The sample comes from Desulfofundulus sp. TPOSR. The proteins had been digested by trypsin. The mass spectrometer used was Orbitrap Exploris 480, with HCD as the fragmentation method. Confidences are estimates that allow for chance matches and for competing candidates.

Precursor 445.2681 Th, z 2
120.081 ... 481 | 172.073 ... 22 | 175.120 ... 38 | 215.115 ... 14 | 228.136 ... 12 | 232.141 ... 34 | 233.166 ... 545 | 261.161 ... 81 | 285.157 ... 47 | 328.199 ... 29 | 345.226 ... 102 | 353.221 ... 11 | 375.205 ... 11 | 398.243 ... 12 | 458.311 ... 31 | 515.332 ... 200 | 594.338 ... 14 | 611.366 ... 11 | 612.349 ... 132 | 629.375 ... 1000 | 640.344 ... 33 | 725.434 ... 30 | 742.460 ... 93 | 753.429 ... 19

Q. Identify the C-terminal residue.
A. Arginine, symbol R.

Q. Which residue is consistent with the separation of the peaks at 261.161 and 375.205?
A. Measured gap 114.044 versus residue mass 114.043: a match to asparagine (N).

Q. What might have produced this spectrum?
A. FINGILGR 0.99

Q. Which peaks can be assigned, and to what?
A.
  120.081 imm. F
  172.073 NG internal
  175.120 y1
  215.115 y2-NH3
  228.136 IN internal
  232.141 y2
  233.166 a2
  261.161 b2
  285.157 ING internal
  328.199 y3-NH3
  345.226 y3
  375.205 b3
  398.243 INGI internal
  458.311 y4
  515.332 y5
  612.349 y6-NH3
  629.375 y6
  725.434 y7-NH3
  742.460 y7

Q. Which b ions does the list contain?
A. b2 and b3.

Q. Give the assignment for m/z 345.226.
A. The peak at m/z 345.226 is y3: the last 3 residues (LGR), charge 1+.

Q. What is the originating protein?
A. Transcription antitermination protein NusB (nusB, A0A6N7IQ38, Desulfofundulus thermobenzoicus), residues 120 to 127; the same sequence is also encoded elsewhere (other genes: 1).